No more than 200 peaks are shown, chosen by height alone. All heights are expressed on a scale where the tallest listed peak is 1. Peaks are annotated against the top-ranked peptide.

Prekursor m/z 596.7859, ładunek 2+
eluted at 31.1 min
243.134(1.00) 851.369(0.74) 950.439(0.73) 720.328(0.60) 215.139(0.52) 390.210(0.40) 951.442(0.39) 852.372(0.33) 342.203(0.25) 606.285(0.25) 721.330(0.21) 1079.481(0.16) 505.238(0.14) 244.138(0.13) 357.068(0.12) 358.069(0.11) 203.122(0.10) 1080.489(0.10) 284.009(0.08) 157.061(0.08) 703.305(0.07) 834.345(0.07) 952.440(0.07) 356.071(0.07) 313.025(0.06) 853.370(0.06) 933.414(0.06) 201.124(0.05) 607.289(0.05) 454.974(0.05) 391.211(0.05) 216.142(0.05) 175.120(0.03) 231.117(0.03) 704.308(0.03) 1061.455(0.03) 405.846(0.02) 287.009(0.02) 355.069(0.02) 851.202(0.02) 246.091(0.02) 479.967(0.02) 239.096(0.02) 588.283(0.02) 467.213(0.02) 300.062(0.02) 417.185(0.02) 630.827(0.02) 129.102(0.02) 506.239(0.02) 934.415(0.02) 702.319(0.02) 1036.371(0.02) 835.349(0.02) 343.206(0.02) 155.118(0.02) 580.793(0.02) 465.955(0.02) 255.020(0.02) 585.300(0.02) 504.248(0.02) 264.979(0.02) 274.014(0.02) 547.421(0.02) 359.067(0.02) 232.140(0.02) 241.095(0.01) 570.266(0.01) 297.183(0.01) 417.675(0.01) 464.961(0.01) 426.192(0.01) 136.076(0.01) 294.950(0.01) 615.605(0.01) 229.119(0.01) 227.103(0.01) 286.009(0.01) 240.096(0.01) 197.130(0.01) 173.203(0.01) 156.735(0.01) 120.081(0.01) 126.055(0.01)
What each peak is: y1 (175.120), int. EV-CO (201.124), int. VM-CO (203.122), a2 (215.139), a2 13C (216.142), int. EV (229.119), int. VM (231.117), y2 (232.140), b2 (243.134), b2 13C (244.138), int. MN (246.091), b3 (342.203), b3 13C (343.206), y4 (390.210), y4 13C (391.211), y8-H2O 2+ (417.185), y8-NH3 2+ (417.675), y8 2+ (426.192), y9-NH3 2+ (467.213), y5 (505.238), y5 13C (506.239), b5-NH3 (570.266), y6 (606.285), y6 13C (607.289), y7-H2O (702.319), y7-NH3 (703.305), y7-NH3 13C (704.308), y7 (720.328), y7 13C (721.330), y8-NH3 (834.345), y8-NH3 13C (835.349), y8 (851.369), y8 13C (852.372), y8 13C2 (853.370), y9-NH3 (933.414), y9-NH3 13C (934.415), y9 (950.439), y9 13C (951.442), y9 13C2 (952.440), y10 (1079.481), y10 13C (1080.489)
Call: IEVMNTDGTGR
Reliability: 99%
Next best: none in contention
Error: +1.6 ppm
Protein: Low-density lipoprotein receptor-related protein 6 (LRP6, O75581)
Protein's organism: Homo sapiens
Order not shown by the fragments: G8-T9

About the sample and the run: Sampled organism(s): Homo sapiens. For digestion, trypsin was used. Frag. method: HCD.